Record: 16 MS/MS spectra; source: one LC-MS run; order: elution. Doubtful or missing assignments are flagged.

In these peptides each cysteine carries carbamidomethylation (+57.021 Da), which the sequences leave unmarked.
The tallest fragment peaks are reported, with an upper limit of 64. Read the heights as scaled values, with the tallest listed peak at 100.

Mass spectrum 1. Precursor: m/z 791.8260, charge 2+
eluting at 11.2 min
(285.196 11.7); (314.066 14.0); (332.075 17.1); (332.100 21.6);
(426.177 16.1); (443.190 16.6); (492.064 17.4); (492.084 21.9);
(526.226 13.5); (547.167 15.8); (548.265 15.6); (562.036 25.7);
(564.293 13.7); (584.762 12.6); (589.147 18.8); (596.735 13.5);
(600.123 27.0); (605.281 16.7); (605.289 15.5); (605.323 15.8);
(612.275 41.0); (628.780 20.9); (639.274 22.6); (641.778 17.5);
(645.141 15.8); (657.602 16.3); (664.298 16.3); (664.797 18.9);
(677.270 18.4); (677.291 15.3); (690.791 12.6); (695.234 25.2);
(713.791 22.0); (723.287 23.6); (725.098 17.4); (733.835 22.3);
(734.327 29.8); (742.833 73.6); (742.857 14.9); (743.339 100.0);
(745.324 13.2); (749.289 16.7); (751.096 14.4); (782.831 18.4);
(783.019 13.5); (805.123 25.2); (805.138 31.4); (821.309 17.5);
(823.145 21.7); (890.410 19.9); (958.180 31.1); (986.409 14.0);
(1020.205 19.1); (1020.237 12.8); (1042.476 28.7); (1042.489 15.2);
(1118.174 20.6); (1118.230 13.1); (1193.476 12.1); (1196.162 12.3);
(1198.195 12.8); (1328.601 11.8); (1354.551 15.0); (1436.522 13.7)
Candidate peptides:
1. SAASGS[+79.9663]PGPGEGSAGGEK | 75%
Ion assignments:
  743.34 precursor-H3PO4++ iso1
  742.83 precursor-H3PO4++
  734.33 y8
  1042.48 y12
  695.23 b8
  677.27 y15++
  443.19 b6-H3PO4
  548.27 y6
  605.29 y7
  1436.52 b17
  596.74 y13-NH3++
  584.76 y14-H3PO4++

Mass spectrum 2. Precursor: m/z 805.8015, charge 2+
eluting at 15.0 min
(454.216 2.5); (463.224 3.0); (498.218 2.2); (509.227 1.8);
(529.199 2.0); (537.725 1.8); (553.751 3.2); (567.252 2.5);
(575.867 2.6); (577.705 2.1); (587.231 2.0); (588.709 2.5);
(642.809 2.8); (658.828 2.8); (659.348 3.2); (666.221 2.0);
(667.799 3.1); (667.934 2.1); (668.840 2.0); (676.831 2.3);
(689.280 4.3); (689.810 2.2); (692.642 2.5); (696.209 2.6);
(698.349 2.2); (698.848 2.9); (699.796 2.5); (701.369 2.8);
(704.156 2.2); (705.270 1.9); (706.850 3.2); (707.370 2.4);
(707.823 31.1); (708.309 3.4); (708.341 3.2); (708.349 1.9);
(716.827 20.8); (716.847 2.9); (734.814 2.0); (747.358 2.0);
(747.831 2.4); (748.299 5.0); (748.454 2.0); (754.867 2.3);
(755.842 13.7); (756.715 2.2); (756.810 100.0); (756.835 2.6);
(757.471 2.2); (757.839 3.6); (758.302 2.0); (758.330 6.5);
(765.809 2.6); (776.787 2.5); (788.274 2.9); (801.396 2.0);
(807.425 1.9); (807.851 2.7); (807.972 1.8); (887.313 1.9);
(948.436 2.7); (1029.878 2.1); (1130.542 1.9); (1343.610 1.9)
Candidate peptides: unidentified

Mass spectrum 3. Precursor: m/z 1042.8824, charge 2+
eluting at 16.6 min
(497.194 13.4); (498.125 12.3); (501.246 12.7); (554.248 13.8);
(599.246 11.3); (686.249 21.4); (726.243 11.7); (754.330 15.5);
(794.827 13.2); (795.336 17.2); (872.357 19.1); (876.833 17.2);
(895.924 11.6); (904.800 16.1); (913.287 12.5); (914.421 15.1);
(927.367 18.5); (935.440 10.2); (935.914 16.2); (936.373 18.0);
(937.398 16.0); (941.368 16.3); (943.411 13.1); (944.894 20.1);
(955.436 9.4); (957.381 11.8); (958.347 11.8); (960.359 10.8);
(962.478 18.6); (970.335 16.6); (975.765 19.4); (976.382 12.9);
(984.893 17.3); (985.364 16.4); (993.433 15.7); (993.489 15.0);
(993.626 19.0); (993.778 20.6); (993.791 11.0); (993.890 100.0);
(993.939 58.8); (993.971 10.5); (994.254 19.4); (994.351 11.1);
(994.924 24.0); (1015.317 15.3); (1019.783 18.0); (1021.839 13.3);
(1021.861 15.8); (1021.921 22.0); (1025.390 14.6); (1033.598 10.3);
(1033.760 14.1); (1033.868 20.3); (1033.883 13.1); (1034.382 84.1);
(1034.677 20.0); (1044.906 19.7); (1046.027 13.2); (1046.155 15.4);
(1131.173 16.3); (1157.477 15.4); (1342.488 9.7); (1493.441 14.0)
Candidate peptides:
1. DGS[+79.9663]GTPSRHS[+79.9663]LSGS[+79.9663]SPGMK | 10%
2. DGS[+79.9663]GTPSRHS[+79.9663]LSGSS[+79.9663]PGMK | 10%
3. DGSGT[+79.9663]PSRHS[+79.9663]LSGS[+79.9663]SPGMK | 5%
4. DGSGT[+79.9663]PSRHS[+79.9663]LSGSS[+79.9663]PGMK | 5%
Ion assignments for the leading candidate:
  993.89 precursor-H3PO4++
  1034.38 precursor-NH3++
  686.25 y6
  936.37 y18-H3PO4++
  985.36 y18++
  1157.48 b11-H3PO4
  497.19 b6-H3PO4
  943.41 y9
  1033.88 precursor-H2O++
  976.38 y18-H2O++
  501.25 y5-H2O
  498.13 b5
  958.35 b9-NH3
  726.24 y7-NH3
  1342.49 b12

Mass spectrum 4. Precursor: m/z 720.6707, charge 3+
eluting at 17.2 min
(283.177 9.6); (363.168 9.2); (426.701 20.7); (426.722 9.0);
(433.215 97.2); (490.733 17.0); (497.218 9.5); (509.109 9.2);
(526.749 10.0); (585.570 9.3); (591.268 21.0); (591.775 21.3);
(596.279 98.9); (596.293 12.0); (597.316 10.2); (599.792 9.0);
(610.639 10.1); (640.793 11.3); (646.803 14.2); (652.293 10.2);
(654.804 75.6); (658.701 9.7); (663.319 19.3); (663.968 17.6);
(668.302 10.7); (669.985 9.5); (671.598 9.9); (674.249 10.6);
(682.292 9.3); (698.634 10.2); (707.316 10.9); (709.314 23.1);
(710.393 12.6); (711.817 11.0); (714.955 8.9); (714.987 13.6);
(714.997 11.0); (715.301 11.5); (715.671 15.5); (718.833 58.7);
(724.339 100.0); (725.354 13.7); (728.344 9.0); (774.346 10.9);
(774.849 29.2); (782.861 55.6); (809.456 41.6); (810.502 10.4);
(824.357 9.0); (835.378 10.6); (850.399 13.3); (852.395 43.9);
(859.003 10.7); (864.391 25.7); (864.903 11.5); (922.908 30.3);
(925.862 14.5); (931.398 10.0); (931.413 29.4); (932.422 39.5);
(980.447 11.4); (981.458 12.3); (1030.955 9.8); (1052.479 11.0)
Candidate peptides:
1. QYVNEAFQAGAMTCLICIA | 65%
Ion assignments:
  852.40 b7
  850.40 y7
  981.46 y8
  980.45 b8
  715.00 precursor-NH3+++
  1052.48 y9
  835.38 b7-NH3
  363.17 y3

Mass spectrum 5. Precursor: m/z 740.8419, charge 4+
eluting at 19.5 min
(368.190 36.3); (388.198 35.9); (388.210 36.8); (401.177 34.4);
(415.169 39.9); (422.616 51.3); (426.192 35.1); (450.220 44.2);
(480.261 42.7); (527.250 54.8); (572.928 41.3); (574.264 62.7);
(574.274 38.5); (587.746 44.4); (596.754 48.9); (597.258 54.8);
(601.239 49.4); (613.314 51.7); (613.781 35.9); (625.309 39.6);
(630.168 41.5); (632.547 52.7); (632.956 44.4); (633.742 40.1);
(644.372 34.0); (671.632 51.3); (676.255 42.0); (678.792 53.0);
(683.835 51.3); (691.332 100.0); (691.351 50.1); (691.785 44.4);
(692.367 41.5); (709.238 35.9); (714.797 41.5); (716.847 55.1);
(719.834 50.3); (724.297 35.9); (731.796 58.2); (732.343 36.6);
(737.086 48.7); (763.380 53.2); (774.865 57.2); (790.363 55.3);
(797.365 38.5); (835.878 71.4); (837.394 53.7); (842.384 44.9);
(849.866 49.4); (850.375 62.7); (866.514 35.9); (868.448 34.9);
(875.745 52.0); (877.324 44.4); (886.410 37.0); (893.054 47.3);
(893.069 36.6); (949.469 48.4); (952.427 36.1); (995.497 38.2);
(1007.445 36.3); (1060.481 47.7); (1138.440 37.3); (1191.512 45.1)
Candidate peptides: none found

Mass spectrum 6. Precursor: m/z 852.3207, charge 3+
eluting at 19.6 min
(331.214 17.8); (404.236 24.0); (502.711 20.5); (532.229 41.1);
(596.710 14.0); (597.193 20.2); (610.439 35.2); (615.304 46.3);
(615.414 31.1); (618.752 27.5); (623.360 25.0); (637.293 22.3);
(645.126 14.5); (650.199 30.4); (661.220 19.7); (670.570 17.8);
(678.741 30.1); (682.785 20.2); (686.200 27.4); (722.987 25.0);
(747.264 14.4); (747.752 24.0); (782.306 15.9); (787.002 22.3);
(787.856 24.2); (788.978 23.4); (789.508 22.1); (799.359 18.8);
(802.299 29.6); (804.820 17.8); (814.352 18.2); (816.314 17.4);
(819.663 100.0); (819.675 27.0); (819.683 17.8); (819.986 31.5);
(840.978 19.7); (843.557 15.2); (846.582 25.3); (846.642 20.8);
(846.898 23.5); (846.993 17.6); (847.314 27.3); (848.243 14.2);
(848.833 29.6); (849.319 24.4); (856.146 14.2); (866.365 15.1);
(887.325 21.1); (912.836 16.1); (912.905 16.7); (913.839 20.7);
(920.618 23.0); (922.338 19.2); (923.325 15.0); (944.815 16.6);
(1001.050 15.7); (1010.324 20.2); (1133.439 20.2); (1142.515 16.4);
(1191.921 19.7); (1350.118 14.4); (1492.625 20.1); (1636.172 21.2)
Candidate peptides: unknown

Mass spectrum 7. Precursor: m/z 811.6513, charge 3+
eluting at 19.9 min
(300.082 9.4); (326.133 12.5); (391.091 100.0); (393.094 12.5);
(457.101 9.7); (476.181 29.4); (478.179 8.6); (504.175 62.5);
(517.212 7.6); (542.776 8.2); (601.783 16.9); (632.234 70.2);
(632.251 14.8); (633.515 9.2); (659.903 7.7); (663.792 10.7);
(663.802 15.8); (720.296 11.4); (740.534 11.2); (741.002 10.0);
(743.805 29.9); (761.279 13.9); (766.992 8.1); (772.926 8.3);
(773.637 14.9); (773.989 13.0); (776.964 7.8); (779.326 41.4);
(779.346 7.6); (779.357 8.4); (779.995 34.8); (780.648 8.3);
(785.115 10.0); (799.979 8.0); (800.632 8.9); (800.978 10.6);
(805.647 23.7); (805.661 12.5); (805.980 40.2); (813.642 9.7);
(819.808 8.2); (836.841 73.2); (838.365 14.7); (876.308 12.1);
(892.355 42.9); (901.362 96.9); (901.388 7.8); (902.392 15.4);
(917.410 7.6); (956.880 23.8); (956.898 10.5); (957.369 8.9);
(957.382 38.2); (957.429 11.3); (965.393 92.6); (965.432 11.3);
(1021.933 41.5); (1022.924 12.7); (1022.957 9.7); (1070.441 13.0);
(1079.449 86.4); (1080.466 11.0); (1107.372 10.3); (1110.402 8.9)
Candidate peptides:
1. CDLQEDEACY[+79.9663]NCGRGGHIAK | 55%
Ion assignments:
  1079.45 y18++
  836.84 y14++
  805.98 precursor-NH3+++
  805.65 precursor-H2O+++
  761.28 b6
  1070.44 y18-H2O++
  517.21 b4

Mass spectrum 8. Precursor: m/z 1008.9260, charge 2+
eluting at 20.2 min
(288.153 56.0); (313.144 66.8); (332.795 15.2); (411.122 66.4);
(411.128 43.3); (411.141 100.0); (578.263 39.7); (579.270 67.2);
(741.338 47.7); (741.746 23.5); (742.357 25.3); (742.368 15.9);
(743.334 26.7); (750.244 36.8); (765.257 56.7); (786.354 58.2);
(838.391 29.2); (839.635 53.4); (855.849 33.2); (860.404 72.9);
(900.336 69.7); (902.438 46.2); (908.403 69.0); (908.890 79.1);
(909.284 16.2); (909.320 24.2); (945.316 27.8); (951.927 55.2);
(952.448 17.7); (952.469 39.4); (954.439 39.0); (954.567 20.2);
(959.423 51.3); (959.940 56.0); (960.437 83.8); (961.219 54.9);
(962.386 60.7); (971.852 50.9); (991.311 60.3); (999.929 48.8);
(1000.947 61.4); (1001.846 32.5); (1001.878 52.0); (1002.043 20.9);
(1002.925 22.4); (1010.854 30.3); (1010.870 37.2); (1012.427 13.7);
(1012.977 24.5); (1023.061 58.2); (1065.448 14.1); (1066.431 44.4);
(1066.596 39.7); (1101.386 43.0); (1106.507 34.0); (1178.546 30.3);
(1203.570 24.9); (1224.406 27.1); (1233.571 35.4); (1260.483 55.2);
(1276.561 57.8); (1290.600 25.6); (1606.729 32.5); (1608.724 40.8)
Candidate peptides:
1. SNPHAAYPNPGPSTSQPQS[+79.9663] | 80%
2. SNPHAAYPNPGPSTS[+79.9663]QPQS | 5%
Protein match: Cyclin-dependent kinase 8 (CDK8, P49336)
Ion assignments for the leading candidate:
  960.44 precursor-H3PO4++ iso1
  908.40 y17++
  959.94 precursor-H3PO4++
  999.93 precursor-H2O++
  741.34 b7
  411.13 y3
  578.26 b6
  1106.51 b11
  1606.73 b16
  1178.55 y12-H3PO4
  838.39 b8
  1290.60 b13
  1203.57 b12
  952.45 b9
  1065.45 y10

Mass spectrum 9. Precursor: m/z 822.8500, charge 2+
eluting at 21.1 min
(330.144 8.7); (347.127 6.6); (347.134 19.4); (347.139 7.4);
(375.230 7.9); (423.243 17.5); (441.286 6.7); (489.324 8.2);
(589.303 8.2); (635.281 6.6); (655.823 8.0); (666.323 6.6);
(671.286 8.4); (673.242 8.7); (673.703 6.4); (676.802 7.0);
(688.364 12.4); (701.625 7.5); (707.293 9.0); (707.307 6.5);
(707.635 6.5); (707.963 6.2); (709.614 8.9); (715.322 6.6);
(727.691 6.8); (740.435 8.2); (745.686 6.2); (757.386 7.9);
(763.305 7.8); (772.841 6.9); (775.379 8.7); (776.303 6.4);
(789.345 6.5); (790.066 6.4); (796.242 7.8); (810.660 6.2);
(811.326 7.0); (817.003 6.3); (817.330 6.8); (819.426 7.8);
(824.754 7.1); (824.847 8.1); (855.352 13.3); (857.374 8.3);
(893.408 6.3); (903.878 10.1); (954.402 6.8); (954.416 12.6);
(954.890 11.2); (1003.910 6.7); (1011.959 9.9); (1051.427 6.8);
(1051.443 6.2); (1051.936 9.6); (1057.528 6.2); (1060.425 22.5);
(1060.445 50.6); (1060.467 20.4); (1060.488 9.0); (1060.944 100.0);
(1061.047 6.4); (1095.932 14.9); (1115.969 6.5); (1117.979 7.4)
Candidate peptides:
1. ESSANNSVS[+79.9663]PSESLR isolated at M+1 | 70%
Ion assignments:
  855.35 y7
  954.42 y8
  688.36 y6
  673.24 b7-NH3
  375.23 y3
  757.39 y7-H3PO4
  635.28 y11++
  789.35 b8
  1057.53 y10-H3PO4

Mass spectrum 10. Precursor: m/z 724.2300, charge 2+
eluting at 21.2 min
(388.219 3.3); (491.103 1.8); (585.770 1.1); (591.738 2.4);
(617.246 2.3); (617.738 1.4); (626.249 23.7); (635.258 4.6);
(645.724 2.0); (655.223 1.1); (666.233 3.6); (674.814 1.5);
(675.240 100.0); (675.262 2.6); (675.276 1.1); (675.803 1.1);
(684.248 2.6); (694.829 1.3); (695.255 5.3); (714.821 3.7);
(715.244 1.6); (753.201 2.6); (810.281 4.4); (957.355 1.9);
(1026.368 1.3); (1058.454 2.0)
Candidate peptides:
1. S[+79.9663]RS[+79.9663]FDY[+79.9663]NYR | 60%
2. S[+79.9663]RS[+79.9663]FDYNY[+79.9663]R | 30%
Protein match: Serine/arginine-rich splicing factor 10 (SRSF10, O75494)
Ion assignments for the leading candidate:
  675.24 precursor-H3PO4++
  695.26 y4
  810.28 y5
  753.20 b5
  591.74 y8-H3PO4++
  957.36 y6
  491.10 b3
  1026.37 y7-H3PO4
  655.22 b5-H3PO4

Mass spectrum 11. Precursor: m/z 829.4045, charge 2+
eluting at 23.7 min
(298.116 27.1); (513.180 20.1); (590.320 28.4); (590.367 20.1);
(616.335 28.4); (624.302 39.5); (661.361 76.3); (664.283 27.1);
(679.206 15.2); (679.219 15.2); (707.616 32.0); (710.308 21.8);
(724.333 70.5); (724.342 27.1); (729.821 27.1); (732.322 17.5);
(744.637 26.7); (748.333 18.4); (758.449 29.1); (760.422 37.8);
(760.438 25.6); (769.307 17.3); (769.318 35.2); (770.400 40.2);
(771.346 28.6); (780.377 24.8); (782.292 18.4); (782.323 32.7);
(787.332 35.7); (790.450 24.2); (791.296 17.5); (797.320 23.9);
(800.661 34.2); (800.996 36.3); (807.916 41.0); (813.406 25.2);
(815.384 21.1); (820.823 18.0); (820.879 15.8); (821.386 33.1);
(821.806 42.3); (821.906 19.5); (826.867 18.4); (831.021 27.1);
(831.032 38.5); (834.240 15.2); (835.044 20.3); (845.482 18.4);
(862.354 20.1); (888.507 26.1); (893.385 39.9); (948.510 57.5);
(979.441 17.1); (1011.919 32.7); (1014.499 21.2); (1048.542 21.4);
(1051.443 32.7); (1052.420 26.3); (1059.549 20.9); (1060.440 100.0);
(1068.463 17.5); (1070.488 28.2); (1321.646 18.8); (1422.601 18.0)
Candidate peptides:
1. PLQY[+79.9663]QSTVASGTVAR | 80%
Ion assignments:
  661.36 y7
  724.33 y13++
  948.51 y10
  1051.44 b9-NH3
  590.32 y6
  760.44 y8
  797.32 b6
  1059.55 y11-NH3
  1068.46 b9
  979.44 b8-H2O
  820.88 precursor-NH3++

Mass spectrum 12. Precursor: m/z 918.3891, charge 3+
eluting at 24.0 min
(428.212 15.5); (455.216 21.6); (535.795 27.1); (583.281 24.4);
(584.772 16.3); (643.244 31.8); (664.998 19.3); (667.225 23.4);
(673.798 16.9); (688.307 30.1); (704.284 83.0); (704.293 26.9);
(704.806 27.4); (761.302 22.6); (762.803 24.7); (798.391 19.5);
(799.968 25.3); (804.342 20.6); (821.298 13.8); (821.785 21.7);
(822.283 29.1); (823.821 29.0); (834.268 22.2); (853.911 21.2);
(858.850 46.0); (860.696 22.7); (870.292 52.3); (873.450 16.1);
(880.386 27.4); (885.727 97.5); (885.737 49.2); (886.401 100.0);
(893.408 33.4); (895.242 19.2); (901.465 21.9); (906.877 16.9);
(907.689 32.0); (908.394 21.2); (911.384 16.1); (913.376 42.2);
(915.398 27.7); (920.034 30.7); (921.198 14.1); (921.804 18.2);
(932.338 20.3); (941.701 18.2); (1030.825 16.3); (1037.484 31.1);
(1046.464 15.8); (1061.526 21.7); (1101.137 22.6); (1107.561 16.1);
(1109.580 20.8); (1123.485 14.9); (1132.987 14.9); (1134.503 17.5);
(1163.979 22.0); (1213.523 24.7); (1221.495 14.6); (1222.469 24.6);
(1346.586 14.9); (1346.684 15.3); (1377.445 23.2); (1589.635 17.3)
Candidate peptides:
1. LAQDPY[+79.9663]RLGHDPY[+79.9663]RLGHDAY[+79.9663]R | 60%
Ion assignments:
  885.73 precursor-H3PO4+++
  704.28 y10++
  858.85 y13++
  913.38 b14-NH3++
  1037.48 b8
  915.40 y14++
  673.80 b11++
  906.88 y14-NH3++
  911.38 y7
  428.21 b4
  1132.99 b18++
  1346.59 b11

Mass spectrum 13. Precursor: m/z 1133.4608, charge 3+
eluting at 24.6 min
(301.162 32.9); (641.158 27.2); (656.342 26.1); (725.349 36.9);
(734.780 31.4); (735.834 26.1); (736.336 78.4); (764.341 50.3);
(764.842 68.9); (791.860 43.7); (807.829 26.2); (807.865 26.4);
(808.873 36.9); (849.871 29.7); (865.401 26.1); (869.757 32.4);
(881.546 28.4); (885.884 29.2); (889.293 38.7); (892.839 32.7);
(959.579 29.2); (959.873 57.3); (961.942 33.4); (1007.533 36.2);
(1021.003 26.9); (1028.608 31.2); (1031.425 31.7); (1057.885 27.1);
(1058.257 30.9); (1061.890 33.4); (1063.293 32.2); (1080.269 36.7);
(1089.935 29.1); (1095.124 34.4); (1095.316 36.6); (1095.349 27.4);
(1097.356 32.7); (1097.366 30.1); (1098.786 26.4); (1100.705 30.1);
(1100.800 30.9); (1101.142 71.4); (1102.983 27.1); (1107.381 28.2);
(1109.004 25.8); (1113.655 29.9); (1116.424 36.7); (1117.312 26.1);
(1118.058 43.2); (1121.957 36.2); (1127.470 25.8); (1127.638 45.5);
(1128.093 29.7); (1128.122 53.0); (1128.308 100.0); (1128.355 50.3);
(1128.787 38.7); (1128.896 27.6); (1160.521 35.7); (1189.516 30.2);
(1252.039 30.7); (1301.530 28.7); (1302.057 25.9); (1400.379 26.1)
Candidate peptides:
1. GY[+79.9663]SQSNYNSPGSGQNYSGPPSSYQSSQGGYGR | 20%
2. GYSQSNY[+79.9663]NSPGSGQNYSGPPSSYQSSQGGYGR | 20%
3. GYSQSNYNSPGSGQNY[+79.9663]SGPPSSYQSSQGGYGR | 15%
Ion assignments for the leading candidate:
  1101.14 precursor-H3PO4+++ iso1
  764.84 y15++ iso1
  764.34 y15++
  1100.80 precursor-H3PO4+++
  1189.52 y11
  807.87 y16++
  735.83 y14++
  1127.47 precursor-H2O+++

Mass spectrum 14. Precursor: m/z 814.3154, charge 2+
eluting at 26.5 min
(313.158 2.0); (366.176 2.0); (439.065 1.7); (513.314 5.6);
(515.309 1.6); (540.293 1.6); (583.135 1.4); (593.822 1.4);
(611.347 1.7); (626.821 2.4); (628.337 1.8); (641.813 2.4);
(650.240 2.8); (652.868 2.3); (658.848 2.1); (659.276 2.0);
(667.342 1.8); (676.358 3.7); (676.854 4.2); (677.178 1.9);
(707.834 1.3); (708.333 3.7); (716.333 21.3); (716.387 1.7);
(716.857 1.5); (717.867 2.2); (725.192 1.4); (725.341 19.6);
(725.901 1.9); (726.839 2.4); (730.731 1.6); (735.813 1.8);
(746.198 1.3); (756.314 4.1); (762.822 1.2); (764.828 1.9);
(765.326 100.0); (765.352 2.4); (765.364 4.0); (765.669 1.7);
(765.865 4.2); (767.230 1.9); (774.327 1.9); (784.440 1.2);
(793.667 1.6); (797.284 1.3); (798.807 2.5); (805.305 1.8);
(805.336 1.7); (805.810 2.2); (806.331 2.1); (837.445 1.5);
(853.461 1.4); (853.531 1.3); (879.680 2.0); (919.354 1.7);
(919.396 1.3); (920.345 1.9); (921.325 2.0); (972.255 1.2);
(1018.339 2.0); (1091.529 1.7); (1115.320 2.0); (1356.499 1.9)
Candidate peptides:
1. S[+79.9663]RS[+79.9663]WS[+79.9663]RDLQPR | 40%
Ion assignments:
  765.33 precursor-H3PO4++
  513.31 y4
  805.81 precursor-NH3++
  1115.32 b7
  677.18 b4
  628.34 y5
  805.31 precursor-H2O++
  853.46 y7-H3PO4
  746.20 b5-H3PO4
  784.44 y6

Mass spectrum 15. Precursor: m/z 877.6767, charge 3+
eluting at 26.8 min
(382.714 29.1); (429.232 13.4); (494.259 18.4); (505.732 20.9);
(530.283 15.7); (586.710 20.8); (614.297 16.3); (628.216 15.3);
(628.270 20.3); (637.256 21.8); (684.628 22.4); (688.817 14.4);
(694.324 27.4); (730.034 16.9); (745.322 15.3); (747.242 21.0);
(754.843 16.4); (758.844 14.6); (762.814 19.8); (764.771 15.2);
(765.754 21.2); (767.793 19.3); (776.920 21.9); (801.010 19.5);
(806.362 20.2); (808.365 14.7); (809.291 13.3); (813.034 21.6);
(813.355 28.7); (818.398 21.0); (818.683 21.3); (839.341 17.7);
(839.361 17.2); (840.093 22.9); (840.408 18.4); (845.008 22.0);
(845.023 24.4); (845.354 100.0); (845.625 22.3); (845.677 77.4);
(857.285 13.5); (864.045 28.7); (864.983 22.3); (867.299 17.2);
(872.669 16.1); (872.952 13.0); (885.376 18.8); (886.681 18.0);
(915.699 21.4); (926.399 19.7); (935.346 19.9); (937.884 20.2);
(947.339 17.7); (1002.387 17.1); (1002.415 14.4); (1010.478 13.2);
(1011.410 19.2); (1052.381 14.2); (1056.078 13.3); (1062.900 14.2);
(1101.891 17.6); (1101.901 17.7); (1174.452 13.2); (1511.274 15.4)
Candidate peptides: no confident match

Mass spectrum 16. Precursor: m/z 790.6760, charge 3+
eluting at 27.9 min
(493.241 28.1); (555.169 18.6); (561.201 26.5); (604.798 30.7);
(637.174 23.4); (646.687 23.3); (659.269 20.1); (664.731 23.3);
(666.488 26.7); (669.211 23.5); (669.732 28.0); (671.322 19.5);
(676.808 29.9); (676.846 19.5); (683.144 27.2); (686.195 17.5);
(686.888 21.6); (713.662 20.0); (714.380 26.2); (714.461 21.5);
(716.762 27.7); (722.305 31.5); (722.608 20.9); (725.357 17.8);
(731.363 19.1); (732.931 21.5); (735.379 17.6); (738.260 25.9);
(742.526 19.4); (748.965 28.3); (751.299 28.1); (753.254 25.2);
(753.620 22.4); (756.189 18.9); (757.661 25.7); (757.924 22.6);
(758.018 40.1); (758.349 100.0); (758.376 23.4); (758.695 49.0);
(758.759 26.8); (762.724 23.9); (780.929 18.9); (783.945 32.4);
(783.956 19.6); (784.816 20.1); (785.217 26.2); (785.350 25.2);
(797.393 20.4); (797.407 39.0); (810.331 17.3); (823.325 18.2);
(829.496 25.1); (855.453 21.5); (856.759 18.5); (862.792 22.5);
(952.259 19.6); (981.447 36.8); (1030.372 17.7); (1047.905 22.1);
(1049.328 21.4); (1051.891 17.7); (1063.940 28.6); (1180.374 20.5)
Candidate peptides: unassigned

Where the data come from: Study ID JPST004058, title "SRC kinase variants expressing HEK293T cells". The biological material was derived from Homo sapiens. Sample conditions: strain: HEK293T; material: cell lysate; extract: TiO2 phosphopeptide enrichment. Proteolysis was carried out with trypsin.